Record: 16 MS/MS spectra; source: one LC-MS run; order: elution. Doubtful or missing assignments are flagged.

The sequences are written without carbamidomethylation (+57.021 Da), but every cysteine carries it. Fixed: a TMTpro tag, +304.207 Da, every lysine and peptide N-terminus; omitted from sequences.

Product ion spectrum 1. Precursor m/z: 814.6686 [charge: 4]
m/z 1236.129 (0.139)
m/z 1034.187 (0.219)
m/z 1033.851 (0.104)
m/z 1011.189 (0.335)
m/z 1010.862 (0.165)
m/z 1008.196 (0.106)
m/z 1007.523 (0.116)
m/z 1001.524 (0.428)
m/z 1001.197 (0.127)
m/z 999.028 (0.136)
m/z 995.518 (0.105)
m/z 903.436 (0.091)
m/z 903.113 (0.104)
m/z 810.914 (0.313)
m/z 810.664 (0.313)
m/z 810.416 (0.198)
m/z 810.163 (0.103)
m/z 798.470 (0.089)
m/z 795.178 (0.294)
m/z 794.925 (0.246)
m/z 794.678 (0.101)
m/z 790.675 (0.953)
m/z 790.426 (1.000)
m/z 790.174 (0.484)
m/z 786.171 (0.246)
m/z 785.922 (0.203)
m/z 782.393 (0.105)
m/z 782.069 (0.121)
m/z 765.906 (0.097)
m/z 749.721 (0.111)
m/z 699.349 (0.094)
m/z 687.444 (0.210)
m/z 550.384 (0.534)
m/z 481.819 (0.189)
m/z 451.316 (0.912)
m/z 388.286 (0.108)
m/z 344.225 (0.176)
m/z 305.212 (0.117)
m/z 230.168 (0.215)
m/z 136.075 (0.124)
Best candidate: RKS[Phospho]QVNGEAGSYEMTNQHVK (prob. 0.75) / RKSQVNGEAGS[Phospho]YEMTNQHVK (prob. 0.10)
Annotation, assuming the first:
- 136.075: imm(Y)
- 305.212: intact tag
- 344.225: y3(2+)
- 451.316: y1
- 481.819: b3-98(2+)
- 550.384: y2
- 687.444: y3
- 785.922: b8-17(2+)
- 790.174: p-98(4+)
- 790.426: p-98(4+) M+1
- 790.675: p-98(4+) M+2
- 798.470: y4-17
- 810.163: p-18(4+)
- 810.416: p-17(4+)
- 810.664: p-17(4+) M+1
- 810.914: p-17(4+) M+2
- 999.028: b13-98(2+)
- 1236.129: b17-98(2+)

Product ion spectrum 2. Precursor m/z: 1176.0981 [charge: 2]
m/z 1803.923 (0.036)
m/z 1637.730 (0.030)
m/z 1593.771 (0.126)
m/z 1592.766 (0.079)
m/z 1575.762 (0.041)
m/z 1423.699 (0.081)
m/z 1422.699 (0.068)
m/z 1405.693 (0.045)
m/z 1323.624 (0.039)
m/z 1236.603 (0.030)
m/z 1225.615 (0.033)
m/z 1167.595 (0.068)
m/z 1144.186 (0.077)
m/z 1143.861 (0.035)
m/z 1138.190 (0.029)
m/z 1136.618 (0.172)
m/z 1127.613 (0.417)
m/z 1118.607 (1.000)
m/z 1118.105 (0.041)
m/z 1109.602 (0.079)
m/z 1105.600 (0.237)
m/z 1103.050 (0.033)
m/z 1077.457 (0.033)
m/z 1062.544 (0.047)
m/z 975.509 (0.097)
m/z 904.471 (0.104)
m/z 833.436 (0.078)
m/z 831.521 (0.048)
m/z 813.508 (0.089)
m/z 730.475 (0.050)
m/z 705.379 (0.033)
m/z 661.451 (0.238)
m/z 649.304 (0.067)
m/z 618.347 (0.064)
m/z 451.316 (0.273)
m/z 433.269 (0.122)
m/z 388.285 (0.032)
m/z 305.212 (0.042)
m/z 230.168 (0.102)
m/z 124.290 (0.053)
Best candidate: QGQSQAASSSSVTS[Phospho]PIK (prob. 0.98)
Share of listed intensity explained: 39%
Annotation:
- 305.212: intact tag
- 433.269: b1
- 451.316: y1
- 618.347: b3
- 661.451: y3
- 705.379: b4
- 730.475: y4-98
- 831.521: y5-98
- 833.436: b5
- 904.471: b6
- 975.509: b7
- 1062.544: b8
- 1167.595: p-17(2+)
- 1236.603: b10
- 1323.624: b11
- 1422.699: b12
- 1423.699: b12 M+1
- 1592.766: b14-98
- 1593.771: b14-98 M+1

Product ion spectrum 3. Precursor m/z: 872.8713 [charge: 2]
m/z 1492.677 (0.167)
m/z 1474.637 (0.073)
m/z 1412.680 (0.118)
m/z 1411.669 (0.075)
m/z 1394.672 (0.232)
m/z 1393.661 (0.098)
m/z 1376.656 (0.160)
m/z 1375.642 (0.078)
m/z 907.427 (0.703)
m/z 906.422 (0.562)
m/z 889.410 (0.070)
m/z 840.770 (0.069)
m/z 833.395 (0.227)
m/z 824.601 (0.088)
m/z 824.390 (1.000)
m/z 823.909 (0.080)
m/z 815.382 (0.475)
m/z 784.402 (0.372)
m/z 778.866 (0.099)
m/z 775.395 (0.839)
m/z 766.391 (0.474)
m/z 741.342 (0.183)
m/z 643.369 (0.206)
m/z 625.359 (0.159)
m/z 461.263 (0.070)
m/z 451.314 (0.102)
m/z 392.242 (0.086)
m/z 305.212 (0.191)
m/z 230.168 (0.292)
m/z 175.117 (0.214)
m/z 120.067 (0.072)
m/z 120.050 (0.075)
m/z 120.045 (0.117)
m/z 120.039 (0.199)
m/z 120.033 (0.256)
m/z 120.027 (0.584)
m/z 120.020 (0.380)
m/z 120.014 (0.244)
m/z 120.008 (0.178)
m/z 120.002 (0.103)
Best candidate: SS[Phospho]LS[Phospho]PPSSAYER (prob. 0.75) / S[Phospho]SLS[Phospho]PPSSAYER (prob. 0.10)
Annotation, assuming the first:
- 175.117: y1
- 305.212: intact tag
- 392.242: b1
- 461.263: b2-98
- 741.342: b4-98
- 889.410: y8-17
- 906.422: y8

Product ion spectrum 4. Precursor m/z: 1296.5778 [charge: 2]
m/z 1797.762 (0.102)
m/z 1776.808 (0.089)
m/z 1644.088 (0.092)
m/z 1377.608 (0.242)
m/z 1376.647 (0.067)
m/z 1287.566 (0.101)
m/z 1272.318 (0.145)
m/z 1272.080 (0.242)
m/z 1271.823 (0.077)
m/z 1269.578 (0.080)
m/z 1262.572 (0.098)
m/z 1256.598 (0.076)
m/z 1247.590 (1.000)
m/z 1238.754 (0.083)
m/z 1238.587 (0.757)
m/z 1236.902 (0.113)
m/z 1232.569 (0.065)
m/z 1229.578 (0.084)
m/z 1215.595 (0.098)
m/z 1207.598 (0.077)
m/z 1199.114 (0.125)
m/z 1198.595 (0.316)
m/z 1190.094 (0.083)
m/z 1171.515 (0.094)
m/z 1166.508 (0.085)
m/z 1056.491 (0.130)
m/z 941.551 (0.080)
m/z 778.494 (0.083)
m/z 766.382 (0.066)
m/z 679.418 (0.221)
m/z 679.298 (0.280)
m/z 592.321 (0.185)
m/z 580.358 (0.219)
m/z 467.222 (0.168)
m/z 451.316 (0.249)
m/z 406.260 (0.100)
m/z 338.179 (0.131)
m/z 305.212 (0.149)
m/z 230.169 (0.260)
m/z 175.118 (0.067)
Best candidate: TADSSS[Phospho]SEDEEEYVVEK (prob. 0.60) / TADSSSS[Phospho]EDEEEYVVEK (prob. 0.30)
Annotation, assuming the first:
- 305.212: intact tag
- 406.260: b1
- 451.316: y1
- 580.358: y2
- 592.321: b3
- 679.418: y3
- 766.382: b5
- 778.494: y4
- 941.551: y5
- 1166.508: b9-98
- 1247.590: p-98(2+)
- 1287.566: p-18(2+)

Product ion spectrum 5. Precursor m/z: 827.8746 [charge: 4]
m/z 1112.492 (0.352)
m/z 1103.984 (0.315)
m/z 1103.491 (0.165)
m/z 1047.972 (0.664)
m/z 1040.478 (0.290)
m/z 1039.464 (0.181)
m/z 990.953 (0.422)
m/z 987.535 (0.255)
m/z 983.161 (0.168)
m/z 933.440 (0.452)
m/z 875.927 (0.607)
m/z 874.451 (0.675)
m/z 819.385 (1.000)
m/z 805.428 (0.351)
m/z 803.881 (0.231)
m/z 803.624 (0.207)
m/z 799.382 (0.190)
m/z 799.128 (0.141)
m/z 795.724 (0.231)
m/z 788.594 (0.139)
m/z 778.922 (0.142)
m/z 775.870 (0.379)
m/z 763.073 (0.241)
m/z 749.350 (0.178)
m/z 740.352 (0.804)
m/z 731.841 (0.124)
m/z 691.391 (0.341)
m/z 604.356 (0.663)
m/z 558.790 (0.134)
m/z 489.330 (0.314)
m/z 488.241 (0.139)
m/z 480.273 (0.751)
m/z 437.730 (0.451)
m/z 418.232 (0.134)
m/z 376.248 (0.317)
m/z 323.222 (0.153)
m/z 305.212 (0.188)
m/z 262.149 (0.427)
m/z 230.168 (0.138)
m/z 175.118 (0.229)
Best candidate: ALDSNS[Phospho]LENDDLSAPGREPGHFNPESR (prob. 0.98)
Share of listed intensity explained: 74%
Annotation:
- 175.118: y1
- 262.149: y2
- 305.212: intact tag
- 376.248: b1
- 488.241: y4
- 489.330: b2
- 604.356: b3
- 691.391: b4
- 731.841: y13-17(2+)
- 740.352: y13(2+)
- 749.350: y6
- 775.870: y14(2+)
- 805.428: b5
- 819.385: y15(2+)
- 874.451: b6-98
- 875.927: y16(2+)
- 933.440: y17(2+)
- 987.535: b7-98
- 990.953: y18(2+)
- 1039.464: y19-17(2+)
- 1040.478: y9
- 1047.972: y19(2+)
- 1103.491: y20-18(2+)
- 1103.984: y20-17(2+)
- 1112.492: y20(2+)

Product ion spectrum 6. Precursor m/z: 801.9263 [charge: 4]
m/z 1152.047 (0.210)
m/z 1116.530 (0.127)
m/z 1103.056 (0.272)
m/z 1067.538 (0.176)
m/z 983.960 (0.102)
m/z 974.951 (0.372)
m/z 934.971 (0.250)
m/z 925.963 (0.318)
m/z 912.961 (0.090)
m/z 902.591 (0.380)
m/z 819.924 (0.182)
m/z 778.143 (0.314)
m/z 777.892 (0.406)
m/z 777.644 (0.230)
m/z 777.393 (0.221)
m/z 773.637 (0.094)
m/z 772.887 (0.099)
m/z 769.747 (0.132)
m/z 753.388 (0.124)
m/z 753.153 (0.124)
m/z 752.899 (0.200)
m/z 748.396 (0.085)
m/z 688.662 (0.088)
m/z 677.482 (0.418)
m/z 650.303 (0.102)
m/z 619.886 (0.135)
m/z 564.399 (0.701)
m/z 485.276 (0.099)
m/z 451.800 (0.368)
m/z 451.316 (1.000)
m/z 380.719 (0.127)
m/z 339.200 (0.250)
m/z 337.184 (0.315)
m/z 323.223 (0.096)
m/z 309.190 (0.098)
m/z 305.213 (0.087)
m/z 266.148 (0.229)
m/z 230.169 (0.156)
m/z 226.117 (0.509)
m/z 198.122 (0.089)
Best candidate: KRESESES[Phospho]DETPPAAPQLIK (prob. 0.35) / KRESES[Phospho]ESDETPPAAPQLIK (prob. 0.30) / KRES[Phospho]ESESDETPPAAPQLIK (prob. 0.20)
Annotation, assuming the first:
- 198.122: int(PQ-28)
- 226.117: int(PQ)
- 266.148: int(PPA)
- 305.213: intact tag
- 337.184: int(PPAA)
- 339.200: int(PQL)
- 451.316: y1
- 451.800: y5(2+)
- 564.399: y2
- 619.886: y9(2+)
- 677.482: y3
- 688.662: b12(3+)
- 819.924: b9-98(2+)
- 902.591: y5
- 934.971: b11-98(2+)
- 974.951: b11-18(2+)
- 983.960: b11(2+)
- 1067.538: b14-98(2+)
- 1103.056: b15-98(2+)
- 1116.530: b14(2+)
- 1152.047: b15(2+)

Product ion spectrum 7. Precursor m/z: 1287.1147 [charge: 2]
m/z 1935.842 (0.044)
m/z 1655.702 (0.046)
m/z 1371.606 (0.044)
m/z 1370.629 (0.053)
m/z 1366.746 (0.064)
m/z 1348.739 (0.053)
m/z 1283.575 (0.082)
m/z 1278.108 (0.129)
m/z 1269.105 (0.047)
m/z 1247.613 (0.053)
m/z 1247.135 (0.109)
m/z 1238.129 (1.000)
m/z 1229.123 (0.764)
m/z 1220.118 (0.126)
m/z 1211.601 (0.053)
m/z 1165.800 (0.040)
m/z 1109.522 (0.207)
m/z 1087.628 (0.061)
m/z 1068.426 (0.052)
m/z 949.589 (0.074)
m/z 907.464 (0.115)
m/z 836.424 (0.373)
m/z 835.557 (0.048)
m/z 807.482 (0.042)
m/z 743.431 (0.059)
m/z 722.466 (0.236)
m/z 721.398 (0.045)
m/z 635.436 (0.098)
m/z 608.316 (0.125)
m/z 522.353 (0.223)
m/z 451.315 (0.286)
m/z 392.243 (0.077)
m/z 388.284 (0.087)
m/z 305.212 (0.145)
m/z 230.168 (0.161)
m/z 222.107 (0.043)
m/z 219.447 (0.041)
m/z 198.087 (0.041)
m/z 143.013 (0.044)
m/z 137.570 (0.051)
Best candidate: SSELDASDSSSSS[Phospho]NLSLAK (prob. 0.45) / SSELDASDSSSS[Phospho]SNLSLAK (prob. 0.35) / SSELDASDSSS[Phospho]SSNLSLAK (prob. 0.15)
Annotation, assuming the first:
- 305.212: intact tag
- 392.243: b1
- 451.315: y1
- 522.353: y2
- 608.316: b3
- 635.436: y3
- 721.398: b4
- 722.466: y4
- 835.557: y5
- 836.424: b5
- 907.464: b6
- 949.589: y6
- 1109.522: b8
- 1238.129: p-98(2+)
- 1278.108: p-18(2+)
- 1283.575: b10
- 1366.746: y11-98

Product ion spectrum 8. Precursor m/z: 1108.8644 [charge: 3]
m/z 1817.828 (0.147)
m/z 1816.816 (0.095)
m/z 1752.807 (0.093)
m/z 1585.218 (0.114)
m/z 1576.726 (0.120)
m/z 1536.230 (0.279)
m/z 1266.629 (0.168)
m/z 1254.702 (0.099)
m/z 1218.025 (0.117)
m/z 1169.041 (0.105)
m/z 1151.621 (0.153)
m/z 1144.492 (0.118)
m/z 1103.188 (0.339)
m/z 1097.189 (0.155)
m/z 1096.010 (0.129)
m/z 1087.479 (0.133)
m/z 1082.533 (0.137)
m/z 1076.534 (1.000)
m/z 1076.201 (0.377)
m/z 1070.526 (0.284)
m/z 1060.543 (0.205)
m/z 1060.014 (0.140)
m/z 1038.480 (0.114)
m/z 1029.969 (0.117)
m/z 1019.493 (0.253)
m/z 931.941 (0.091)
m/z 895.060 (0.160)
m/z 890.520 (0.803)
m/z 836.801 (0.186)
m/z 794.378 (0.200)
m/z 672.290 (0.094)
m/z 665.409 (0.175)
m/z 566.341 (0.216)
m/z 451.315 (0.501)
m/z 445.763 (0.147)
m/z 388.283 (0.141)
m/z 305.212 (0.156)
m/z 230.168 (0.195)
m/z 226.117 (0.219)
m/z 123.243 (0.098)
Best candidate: SSAEDRS[Phospho]PENTGSSVAVDNFPQVDK (prob. 0.85)
Share of listed intensity explained: 62%
Annotation:
- 226.117: int(PQ)
- 305.212: intact tag
- 445.763: y5(2+)
- 451.315: y1
- 566.341: y2
- 665.409: y3
- 672.290: b9(2+)
- 794.378: b5
- 890.520: y5
- 1019.493: b7-98
- 1038.480: b18-98(2+)
- 1076.201: p-98(3+)
- 1076.534: p-98(3+) M+1
- 1087.479: b18(2+)
- 1103.188: p-17(3+)
- 1144.492: b19(2+)
- 1151.621: y7
- 1169.041: b20-98(2+)
- 1218.025: b20(2+)

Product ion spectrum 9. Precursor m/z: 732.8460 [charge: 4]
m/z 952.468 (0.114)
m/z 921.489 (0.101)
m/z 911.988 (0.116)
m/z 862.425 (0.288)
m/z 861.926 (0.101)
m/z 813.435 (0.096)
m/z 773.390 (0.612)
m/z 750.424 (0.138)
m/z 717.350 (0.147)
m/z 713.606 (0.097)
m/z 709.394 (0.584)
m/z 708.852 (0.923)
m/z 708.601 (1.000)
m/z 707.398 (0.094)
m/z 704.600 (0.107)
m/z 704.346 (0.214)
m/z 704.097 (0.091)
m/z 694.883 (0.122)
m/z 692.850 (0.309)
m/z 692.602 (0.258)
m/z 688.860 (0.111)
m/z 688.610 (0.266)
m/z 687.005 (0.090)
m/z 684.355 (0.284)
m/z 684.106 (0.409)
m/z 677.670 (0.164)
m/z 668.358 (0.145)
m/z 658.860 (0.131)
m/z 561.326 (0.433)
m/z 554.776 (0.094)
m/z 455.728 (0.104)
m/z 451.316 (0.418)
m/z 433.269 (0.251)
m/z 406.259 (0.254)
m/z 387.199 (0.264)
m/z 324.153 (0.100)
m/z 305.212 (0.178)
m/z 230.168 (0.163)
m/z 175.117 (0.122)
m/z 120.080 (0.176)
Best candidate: TPFGPLSSRS[Phospho]APAS[Phospho]PTHPGLM[Oxidation]SPR (prob. 0.40) / TPFGPLS[Phospho]SRSAPAS[Phospho]PTHPGLM[Oxidation]SPR (prob. 0.20) / TPFGPLSS[Phospho]RSAPAS[Phospho]PTHPGLM[Oxidation]SPR (prob. 0.20)
Annotation, assuming the first:
- 120.080: imm(F)
- 175.117: y1
- 305.212: intact tag
- 387.199: y7(2+)
- 406.259: b1
- 455.728: y8(2+)
- 554.776: y10(2+)
- 658.860: b10-98(2+)
- 707.398: b4
- 708.852: y14-98(2+)
- 709.394: y7-64
- 773.390: y7
- 861.926: b14-98(2+)

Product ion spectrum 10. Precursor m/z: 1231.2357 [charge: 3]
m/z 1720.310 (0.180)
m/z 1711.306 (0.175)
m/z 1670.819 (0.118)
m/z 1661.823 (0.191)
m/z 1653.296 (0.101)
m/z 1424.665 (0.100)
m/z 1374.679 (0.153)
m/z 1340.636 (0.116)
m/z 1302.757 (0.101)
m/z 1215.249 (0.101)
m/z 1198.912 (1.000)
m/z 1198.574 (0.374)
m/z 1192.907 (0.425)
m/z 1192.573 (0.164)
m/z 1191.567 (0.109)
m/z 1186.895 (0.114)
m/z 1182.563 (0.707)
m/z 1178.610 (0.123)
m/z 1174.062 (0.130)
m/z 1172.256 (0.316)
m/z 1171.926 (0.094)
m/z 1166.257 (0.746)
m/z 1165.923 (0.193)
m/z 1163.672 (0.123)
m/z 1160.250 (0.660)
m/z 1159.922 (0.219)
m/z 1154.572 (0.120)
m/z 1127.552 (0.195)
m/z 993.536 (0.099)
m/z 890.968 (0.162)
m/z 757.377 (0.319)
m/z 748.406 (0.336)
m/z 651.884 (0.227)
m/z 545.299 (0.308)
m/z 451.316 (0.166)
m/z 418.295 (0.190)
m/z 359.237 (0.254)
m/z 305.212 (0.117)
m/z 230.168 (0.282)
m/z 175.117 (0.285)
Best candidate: LSSSS[Phospho]PGATVS[Phospho]PSSSDAEYDKLPDADLAR (prob. 0.55) / LSSS[Phospho]SPGATVS[Phospho]PSSSDAEYDKLPDADLAR (prob. 0.10) / LSS[Phospho]SSPGATVS[Phospho]PSSSDAEYDKLPDADLAR (prob. 0.05) / LS[Phospho]SSSPGATVS[Phospho]PSSSDAEYDKLPDADLAR (prob. 0.05)
Annotation, assuming the first:
- 175.117: y1
- 305.212: intact tag
- 359.237: y3
- 418.295: b1
- 545.299: y5
- 651.884: y9(2+)
- 748.406: b5-98
- 757.377: y7
- 890.968: y13(2+)
- 1127.552: y18(2+)
- 1198.574: p-98(3+)
- 1198.912: p-98(3+) M+1
- 1302.757: y9
- 1340.636: b11-98
- 1374.679: y24-98(2+)

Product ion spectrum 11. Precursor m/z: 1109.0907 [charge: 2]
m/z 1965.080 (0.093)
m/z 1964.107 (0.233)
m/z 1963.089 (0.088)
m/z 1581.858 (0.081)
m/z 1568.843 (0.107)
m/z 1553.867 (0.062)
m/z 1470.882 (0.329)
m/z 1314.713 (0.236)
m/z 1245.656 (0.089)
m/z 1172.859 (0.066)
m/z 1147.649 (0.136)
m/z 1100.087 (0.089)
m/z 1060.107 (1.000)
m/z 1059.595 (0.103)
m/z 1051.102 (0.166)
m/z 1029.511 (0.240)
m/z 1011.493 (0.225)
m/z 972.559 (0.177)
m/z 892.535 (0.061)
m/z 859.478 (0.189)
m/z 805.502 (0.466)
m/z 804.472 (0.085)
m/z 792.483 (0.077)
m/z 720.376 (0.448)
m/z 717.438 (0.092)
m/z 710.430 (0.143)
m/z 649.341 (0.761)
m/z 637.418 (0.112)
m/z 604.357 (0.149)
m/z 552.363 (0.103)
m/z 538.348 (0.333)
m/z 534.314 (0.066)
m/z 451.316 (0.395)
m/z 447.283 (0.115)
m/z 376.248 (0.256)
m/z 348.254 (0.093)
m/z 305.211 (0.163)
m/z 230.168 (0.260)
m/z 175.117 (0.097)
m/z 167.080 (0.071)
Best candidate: AASDPLLSS[Phospho]VSPAVSK (prob. 0.80) / AASDPLLSSVS[Phospho]PAVSK (prob. 0.15) / AASDPLLS[Phospho]SVSPAVSK (prob. 0.05)
Annotation, assuming the first:
- 305.211: intact tag
- 348.254: a1
- 376.248: b1
- 447.283: b2
- 451.316: y1
- 534.314: b3
- 538.348: y2
- 637.418: y3
- 649.341: b4
- 805.502: y5
- 859.478: b6
- 892.535: y6
- 972.559: b7
- 1059.595: b8
- 1060.107: p-98(2+)
- 1100.087: p-18(2+)
- 1147.649: y9-98
- 1314.713: b11-98
- 1470.882: y12-98
- 1568.843: y12
- 1581.858: b14-98

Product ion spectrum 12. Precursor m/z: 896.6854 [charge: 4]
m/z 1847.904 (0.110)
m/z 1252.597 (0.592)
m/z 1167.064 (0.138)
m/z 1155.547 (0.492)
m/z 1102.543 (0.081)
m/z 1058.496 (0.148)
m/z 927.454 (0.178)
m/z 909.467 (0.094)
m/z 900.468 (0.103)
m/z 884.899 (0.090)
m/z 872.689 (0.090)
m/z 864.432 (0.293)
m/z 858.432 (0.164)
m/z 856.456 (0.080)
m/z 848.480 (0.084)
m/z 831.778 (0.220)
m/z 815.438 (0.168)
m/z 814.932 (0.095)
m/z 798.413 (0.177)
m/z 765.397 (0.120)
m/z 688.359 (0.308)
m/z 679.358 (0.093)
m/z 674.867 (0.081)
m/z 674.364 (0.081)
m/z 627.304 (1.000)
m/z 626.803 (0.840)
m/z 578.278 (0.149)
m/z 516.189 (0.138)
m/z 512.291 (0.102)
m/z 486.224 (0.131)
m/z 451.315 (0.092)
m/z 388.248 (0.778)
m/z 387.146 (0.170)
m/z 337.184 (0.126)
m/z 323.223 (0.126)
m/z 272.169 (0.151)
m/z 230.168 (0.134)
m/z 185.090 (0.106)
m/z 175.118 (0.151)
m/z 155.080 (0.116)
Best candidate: T[Phospho]PPRDLPTIPGVTSPSSDEPPMEASQSHLR (prob. 0.90)
Share of listed intensity explained: 64%
Annotation:
- 155.080: int(PG)
- 175.118: y1
- 185.090: int(SP)
- 387.146: int(PSSD)
- 486.224: b1
- 512.291: y4
- 516.189: int(PSSDE)
- 578.278: y10(2+)
- 626.803: y11(2+)
- 627.304: y11(2+) M+1
- 679.358: b9-18(2+)
- 688.359: b9(2+)
- 765.397: b11(2+)
- 798.413: y7
- 814.932: b12(2+)
- 815.438: b12(2+) M+1
- 856.456: b13-18(2+)
- 927.454: y8
- 1058.496: y9
- 1155.547: y10
- 1252.597: y11

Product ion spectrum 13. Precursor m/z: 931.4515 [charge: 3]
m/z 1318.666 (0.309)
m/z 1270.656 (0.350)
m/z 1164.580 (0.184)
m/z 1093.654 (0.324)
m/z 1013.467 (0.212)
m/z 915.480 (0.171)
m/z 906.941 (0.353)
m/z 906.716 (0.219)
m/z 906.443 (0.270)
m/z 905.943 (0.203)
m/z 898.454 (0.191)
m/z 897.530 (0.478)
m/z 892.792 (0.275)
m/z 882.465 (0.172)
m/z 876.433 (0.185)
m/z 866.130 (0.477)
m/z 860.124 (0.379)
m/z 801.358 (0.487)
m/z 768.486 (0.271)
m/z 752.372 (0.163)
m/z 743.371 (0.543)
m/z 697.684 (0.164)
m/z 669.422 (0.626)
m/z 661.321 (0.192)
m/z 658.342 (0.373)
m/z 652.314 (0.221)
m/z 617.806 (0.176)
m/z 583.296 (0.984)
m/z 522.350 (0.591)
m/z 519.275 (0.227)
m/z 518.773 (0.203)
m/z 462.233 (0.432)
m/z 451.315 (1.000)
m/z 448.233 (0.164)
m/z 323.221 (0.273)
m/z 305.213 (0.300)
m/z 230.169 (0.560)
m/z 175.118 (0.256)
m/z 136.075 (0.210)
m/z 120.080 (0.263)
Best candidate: THDHQLES[Phospho]SLS[Phospho]PVEVFAK (prob. 0.90) / THDHQLESS[Phospho]LS[Phospho]PVEVFAK (prob. 0.10)
Share of listed intensity explained: 55%
Annotation, assuming the first:
- 120.080: imm(F)
- 305.213: intact tag
- 451.315: y1
- 462.233: b5(2+)
- 518.773: b6(2+)
- 519.275: b6(2+) M+1
- 522.350: y2
- 583.296: b7(2+)
- 617.806: b8-98(2+)
- 658.342: b3
- 661.321: b9-98(2+)
- 669.422: y3
- 768.486: y4
- 801.358: b11-98(2+)
- 897.530: y5
- 906.443: b5-17
- 1013.467: b15-98(2+)
- 1093.654: y7

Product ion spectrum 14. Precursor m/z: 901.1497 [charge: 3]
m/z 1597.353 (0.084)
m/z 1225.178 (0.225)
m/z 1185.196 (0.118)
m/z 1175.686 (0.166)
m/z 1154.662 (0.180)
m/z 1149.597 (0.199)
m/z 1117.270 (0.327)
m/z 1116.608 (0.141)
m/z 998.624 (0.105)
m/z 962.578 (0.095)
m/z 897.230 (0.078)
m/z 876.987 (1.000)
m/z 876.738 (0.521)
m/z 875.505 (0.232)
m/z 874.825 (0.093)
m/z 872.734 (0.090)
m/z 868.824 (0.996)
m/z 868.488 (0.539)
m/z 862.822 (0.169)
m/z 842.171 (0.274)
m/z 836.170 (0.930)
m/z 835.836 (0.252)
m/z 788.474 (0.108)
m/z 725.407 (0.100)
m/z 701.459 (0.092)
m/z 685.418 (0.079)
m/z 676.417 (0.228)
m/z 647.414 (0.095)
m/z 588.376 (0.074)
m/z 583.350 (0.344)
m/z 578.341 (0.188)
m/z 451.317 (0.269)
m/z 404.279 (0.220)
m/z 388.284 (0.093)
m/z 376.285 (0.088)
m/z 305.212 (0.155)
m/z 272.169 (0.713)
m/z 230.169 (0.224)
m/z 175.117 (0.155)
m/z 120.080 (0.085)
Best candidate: VSSPLSPLS[Phospho]PGIKS[Phospho]PTIPR (prob. 0.85)
Share of listed intensity explained: 44%
Annotation:
- 175.117: y1
- 272.169: y2
- 305.212: intact tag
- 376.285: a1
- 404.279: b1
- 578.341: b3
- 583.350: y5
- 676.417: y10-98(2+)
- 725.407: y10(2+)
- 788.474: b5
- 868.488: p-98(3+)
- 868.824: p-98(3+) M+1
- 875.505: b6
- 1149.597: y18(2+)
- 1154.662: b9-98

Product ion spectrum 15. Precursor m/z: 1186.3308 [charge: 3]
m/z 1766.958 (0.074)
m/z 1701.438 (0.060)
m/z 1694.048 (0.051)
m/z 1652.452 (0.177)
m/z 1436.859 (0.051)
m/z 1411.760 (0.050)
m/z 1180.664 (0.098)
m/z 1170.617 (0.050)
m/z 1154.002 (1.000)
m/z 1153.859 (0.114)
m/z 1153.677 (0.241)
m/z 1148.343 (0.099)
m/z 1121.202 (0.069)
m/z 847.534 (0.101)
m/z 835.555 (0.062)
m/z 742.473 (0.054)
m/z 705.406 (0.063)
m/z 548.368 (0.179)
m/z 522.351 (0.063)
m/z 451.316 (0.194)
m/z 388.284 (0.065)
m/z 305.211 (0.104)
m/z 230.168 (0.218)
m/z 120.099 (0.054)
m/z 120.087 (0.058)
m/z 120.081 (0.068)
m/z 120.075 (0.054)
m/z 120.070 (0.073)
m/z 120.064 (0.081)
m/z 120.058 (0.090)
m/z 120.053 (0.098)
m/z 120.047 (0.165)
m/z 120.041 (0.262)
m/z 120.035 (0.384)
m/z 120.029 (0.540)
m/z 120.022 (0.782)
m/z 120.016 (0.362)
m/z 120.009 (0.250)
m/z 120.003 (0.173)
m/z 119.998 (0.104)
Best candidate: TEVALAKDMES[Phospho]PTKLDVTLAK (prob. 0.90)
Share of listed intensity explained: 15%
Annotation:
- 305.211: intact tag
- 451.316: y1
- 522.351: y2
- 705.406: b4
- 835.555: y5
- 847.534: y10(2+)
- 1153.677: p-98(3+)
- 1180.664: p-17(3+)
- 1436.859: b8
- 1694.048: y10

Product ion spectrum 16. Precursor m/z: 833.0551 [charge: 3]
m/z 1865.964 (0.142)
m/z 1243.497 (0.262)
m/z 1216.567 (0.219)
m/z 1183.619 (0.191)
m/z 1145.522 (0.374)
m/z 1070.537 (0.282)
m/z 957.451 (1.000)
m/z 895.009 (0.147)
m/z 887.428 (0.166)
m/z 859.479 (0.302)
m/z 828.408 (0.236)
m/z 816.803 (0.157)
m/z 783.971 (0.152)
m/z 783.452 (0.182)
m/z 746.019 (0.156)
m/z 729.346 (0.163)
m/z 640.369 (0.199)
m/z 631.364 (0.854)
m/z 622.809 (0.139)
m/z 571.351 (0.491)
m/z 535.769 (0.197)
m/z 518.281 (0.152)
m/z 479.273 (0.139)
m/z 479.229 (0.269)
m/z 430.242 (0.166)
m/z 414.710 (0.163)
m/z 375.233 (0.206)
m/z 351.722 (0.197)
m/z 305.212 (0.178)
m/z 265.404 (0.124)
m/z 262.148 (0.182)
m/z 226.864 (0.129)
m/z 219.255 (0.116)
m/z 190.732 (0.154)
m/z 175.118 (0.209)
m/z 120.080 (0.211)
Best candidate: SGS[Phospho]IVELIAGGGSSCS[Phospho]PVLSR (prob. 0.55) / S[Phospho]GSIVELIAGGGSSCS[Phospho]PVLSR (prob. 0.40)
Annotation, assuming the first:
- 175.118: y1
- 262.148: y2
- 305.212: intact tag
- 375.233: y3
- 518.281: b3-98
- 571.351: y5
- 631.364: b4-98
- 640.369: y6-98
- 729.346: b4
- 828.408: b5
- 859.479: b6-98
- 887.428: y8-98
- 957.451: b6
- 1070.537: b7
- 1145.522: y12-98
- 1183.619: b8
- 1216.567: y13-98
- 1243.497: y12

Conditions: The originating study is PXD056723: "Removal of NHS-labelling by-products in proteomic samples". Species listed for the study: Homo sapiens and Bos taurus. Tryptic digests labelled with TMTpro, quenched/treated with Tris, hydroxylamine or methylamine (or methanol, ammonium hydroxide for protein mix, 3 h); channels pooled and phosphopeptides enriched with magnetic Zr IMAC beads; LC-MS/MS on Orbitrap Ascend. Conditions of this sample: strain: Expi293; material: cell line tryptic peptides; treatment: pooled quench conditions; extract: phosphopeptide enriched (Zr IMAC); pooled channels: Tris, hydroxylamine, methylamine quench. Digestion protease: trypsin. Fragmentation: HCD; instrument: Orbitrap Ascend.